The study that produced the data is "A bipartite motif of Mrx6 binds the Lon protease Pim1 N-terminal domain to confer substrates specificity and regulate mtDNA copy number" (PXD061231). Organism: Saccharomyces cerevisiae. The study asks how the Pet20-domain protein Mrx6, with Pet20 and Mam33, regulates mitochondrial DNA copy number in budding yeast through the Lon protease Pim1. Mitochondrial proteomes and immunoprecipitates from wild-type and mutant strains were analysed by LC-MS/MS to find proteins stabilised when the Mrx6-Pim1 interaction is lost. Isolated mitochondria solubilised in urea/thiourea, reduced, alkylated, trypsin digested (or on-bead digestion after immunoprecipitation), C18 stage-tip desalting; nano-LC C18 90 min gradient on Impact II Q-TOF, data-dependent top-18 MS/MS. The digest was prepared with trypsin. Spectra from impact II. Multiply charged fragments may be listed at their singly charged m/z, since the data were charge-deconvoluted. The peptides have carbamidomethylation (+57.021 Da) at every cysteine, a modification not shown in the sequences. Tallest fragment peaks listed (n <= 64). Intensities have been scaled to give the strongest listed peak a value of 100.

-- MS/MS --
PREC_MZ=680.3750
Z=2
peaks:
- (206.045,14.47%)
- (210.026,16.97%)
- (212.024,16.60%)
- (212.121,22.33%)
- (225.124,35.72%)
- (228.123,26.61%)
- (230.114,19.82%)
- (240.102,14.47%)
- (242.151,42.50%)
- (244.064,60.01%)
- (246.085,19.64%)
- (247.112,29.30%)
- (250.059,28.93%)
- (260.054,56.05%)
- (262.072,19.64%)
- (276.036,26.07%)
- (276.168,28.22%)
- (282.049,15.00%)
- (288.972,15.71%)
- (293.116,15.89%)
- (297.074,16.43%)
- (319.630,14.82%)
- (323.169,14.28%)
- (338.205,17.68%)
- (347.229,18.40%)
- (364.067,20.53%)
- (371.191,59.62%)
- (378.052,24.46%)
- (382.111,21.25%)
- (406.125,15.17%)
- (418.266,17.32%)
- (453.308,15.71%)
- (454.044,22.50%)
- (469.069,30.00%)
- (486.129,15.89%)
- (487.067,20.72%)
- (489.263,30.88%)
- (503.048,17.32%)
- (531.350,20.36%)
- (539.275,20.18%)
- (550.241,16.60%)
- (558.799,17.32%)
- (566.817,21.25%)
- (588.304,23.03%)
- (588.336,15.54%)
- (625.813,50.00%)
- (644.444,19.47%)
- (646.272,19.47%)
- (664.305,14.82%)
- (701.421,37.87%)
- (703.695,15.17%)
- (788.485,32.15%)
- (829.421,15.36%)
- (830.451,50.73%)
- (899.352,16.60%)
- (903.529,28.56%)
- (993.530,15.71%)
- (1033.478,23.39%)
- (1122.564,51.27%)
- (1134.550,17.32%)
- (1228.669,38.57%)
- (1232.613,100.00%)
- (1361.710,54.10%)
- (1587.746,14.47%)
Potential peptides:
1. LNTENGSLIALSK (prob. 0.90)
PTMs: none | Elemental formula: C58H102N16O21 | Monoisotopic mass: 1358.7405 Da | Precursor error: -3.7 ppm | Bond coverage: 6 of 12 | Protein match: Sporulation-specific protein 73 (SPO73, P40031) | Taxon: Saccharomyces cerevisiae | Precursor neutral mass: 1358.735 Da | Residues whose order the peaks leave open: L1-N2, T3-N5, G6-S7, L11-K13
Explained peaks: 1228.669: y12-H2O, 788.485: y8, 566.817: y11++, 531.350: y5, 644.444: y6, 347.229: y3, 418.266: y4, 829.421: b8